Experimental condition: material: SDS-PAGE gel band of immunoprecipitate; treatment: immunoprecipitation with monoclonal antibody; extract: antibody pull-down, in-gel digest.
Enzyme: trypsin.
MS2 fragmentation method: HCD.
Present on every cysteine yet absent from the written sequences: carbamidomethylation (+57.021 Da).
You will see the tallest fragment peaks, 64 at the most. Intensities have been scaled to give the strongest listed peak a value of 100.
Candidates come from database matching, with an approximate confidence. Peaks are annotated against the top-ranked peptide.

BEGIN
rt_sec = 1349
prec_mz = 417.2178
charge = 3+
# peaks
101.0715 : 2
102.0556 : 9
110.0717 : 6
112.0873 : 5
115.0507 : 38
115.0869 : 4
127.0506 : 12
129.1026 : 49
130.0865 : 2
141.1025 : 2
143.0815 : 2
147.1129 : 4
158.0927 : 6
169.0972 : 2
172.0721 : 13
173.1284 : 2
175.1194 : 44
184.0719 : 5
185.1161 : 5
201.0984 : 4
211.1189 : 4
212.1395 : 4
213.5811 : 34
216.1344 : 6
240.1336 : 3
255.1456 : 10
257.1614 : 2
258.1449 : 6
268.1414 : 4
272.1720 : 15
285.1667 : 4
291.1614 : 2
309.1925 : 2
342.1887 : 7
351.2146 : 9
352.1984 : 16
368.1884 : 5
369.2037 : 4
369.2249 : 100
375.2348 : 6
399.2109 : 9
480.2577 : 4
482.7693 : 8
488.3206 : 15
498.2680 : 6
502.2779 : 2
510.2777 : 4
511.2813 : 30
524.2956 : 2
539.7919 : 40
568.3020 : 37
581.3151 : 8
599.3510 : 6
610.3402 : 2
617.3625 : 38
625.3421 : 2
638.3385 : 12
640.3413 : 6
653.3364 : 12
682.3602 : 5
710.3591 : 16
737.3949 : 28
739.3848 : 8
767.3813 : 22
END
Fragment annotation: y1 +R at 175.12 | y2 +P at 272.17 | y3 +P at 369.22 | y3++ at 185.12 | y4 +E at 498.27 | y6 +AA at 640.34 | y7 +P at 737.39 | y7++ at 369.20 | y9++ +AR at 482.77 | y10++ +G at 511.28 | y11++ +G at 539.79 | y12++ +G at 568.30 | b2 +GG at 115.05 | b3 +G at 172.07 | y1-NH3 at 158.09 | y2-NH3 at 255.15 | y3-H2O at 351.21 | y3-NH3 at 352.20 | y4-H2O at 480.26 | y10-H2O++ at 502.28 | int. AA-CO at 115.09 | int. PA-CO at 141.10 | int. AA at 143.08 | int. PA at 169.10 | int. PAA at 240.13 | int. GAR at 285.17 | int. GGAR at 342.19 | imm. E at 102.06 | imm. R-NH3 at 112.09
Peptide call: GGGGGARPAAEPPR (99%)
PTMs: none
Molecular formula: C51H84N20O17
Mass error: -0.6 ppm
Intensity explained: 59%
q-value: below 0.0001
Organism: Homo sapiens
Observed mass: 1248.632 Da